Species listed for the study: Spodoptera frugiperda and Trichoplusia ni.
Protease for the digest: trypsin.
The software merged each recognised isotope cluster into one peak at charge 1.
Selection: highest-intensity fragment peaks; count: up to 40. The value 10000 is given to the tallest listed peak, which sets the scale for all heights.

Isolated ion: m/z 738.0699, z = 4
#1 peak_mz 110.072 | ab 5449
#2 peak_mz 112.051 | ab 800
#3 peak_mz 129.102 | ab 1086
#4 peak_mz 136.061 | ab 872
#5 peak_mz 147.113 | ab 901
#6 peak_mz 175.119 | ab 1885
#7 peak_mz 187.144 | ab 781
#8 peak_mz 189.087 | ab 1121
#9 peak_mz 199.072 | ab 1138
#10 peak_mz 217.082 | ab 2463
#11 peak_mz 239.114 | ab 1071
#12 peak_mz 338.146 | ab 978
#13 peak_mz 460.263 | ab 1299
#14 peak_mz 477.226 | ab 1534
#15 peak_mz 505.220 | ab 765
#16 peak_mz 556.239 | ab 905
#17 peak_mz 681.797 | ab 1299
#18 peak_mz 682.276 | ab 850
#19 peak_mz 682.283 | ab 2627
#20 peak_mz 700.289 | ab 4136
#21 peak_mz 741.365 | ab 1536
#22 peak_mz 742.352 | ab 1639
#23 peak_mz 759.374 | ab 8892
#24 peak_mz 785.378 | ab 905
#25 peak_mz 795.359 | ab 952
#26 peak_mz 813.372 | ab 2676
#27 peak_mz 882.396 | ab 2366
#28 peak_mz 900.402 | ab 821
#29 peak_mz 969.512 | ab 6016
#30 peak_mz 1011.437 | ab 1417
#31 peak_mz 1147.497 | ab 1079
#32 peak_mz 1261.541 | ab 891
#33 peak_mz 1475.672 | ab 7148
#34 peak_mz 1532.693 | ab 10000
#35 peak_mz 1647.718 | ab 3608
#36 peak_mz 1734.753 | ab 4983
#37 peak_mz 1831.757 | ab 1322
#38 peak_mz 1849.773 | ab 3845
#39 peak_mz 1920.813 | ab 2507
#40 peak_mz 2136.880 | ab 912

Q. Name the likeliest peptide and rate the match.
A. HTSTESGLSEADSN[Deamidated]GLTNGSEDPSDRER, probability 0.85

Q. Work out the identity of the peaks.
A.
- 110.072: imm. H
- 175.119: y(1)
- 189.087: int. TS
- 199.072: int. ES-H2O
- 217.082: int. ES
- 239.114: b(2)
- 460.263: y(3)
- 556.239: b(5)
- 681.797: y(12)^2
- 682.276: b(7)-H2O
- 700.289: b(7)
- 741.365: y(6)-H2O
- 742.352: y(6)-NH3
- 759.374: y(6)
- 785.378: a(8)
- 795.359: b(8)-H2O
- 813.372: b(8)
- 882.396: b(9)-H2O
- 900.402: b(9)
- 1011.437: b(10)-H2O
- 1147.497: y(10)
- 1261.541: y(11)
- 1475.672: y(13)
- 1532.693: y(14)
- 1647.718: y(15)
- 1734.753: y(16)
- 1831.757: y(17)-H2O
- 1849.773: y(17)
- 1920.813: y(18)
- 2136.880: y(20)

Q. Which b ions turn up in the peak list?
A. b2, b5, b7, b8 and b9.

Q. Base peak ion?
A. The ion at m/z 1532.693 is y(14), corresponding to the last 14 residues (GLTNGSEDPSDRER), charge 1+.

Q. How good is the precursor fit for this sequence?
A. The theoretical m/z is 738.0699, which gives an error of 0.0 ppm.

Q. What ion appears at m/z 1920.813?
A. m/z 1920.813 is identified as y(18), representing the last 18 residues (ADSNGLTNGSEDPSDRER), charge 1+.